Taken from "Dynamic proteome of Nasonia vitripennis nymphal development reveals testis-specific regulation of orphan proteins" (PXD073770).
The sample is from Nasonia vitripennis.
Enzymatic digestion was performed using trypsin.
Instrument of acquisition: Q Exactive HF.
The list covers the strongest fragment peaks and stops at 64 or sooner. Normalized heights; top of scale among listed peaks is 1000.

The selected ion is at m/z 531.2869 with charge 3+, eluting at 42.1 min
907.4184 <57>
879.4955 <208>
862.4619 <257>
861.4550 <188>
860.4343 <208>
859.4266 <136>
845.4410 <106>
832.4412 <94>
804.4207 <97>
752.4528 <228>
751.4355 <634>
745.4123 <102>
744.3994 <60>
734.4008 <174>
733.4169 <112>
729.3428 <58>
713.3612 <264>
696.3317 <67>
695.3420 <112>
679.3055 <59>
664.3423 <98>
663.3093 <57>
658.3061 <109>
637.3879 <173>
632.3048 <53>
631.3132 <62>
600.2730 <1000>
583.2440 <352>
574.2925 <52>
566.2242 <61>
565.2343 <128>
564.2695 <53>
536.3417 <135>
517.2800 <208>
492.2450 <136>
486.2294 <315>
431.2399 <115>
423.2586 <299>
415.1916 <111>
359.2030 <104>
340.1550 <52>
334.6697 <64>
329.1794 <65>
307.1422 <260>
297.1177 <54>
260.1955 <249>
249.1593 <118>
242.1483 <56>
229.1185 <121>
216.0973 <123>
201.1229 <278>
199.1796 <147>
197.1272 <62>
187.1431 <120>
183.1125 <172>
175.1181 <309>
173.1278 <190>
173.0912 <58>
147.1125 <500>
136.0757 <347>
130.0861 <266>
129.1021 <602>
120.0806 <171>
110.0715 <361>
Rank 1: KNDGANLQNTLYIK (confidence 99%)
PTMs: none
Elemental formula: C69H114N20O23
Theoretical neutral mass: 1590.8366 Da
Explained intensity: 58%
Bonds covered: 10 of 13
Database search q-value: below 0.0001
Protein match: Uncharacterized protein (100123820, A0A7M7G8W7)
Location: 53-66
Residues the ladder does not order: K1-G4
Identified fragments: y1-H2O (129.1021) | y1-NH3 (130.0861) | imm. Y (136.0757) | y1 (147.1125) | int. NT (216.0973) | int. LQ (242.1483) | y2 (260.1955) | int. NTL (329.1794) | b4 (415.1916) | y3 (423.2586) | y7-H2O++ (431.2399) | b5 (486.2294) | int. NTLY (492.2450) | y4 (536.3417) | b6-NH3 (583.2440) | b6 (600.2730) | y5 (637.3879) | b7-H2O (695.3420) | b7-NH3 (696.3317) | b7 (713.3612) | y6-H2O (733.4169) | y6-NH3 (734.4008) | y6 (751.4355) | y7-NH3 (862.4619) | y7 (879.4955)